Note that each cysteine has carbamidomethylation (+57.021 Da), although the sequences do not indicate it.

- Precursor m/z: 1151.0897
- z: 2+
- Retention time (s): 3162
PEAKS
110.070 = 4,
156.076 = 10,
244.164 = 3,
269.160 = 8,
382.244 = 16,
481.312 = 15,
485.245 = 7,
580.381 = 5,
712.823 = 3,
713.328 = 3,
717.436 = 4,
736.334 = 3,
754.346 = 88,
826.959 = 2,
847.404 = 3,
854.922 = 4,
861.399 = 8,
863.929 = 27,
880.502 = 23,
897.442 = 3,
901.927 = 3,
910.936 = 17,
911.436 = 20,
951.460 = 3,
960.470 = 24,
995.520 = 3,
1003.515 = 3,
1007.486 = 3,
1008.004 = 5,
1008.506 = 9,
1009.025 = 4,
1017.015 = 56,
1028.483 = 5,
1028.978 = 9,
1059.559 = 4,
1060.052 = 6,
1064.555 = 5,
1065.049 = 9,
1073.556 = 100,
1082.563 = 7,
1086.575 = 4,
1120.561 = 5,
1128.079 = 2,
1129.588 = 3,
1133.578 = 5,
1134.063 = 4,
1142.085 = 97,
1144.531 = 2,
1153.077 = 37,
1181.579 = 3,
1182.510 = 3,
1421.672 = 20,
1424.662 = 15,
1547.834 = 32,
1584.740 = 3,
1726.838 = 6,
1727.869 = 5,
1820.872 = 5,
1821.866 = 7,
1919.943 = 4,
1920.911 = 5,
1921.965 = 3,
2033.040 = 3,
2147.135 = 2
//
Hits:
* Q[Deamidated]QARPGDGPVIWDYHVVLLH (likely, 70%)
* QQ[Deamidated]ARPGDGPVIWDYHVVLLH (long shot, 30%)
Too few site-determining ions to place the modification firmly.
Interpreted peaks, assuming the first: [(110.07, "imm. H"), (156.08, "y1"), (269.16, "y2"), (382.24, "y3"), (481.31, "y4"), (485.25, "b4"), (580.38, "y5"), (717.44, "y6"), (736.33, "b7-H2O"), (754.35, "b7"), (861.40, "b15(2+)"), (880.50, "y7"), (901.93, "b16-H2O(2+)"), (910.94, "b16(2+)"), (911.44, "b16(2+) iso1"), (951.46, "b17-H2O(2+)"), (960.47, "b17(2+)"), (995.52, "y8"), (1007.49, "b10"), (1008.00, "b18-H2O(2+)"), (1008.51, "b18-NH3(2+)"), (1017.02, "b18(2+)"), (1064.56, "b19-H2O(2+)"), (1065.05, "b19-NH3(2+)"), (1073.56, "b19(2+)"), (1086.58, "y19(2+)"), (1120.56, "b11"), (1142.09, "precursor-H2O(2+)"), (1421.67, "b13"), (1547.83, "y13"), (1584.74, "b14"), (1820.87, "b16"), (1821.87, "b16 iso1"), (1919.94, "b17")]

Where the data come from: Source organism: Homo sapiens. Note that fragmentation was by HCD.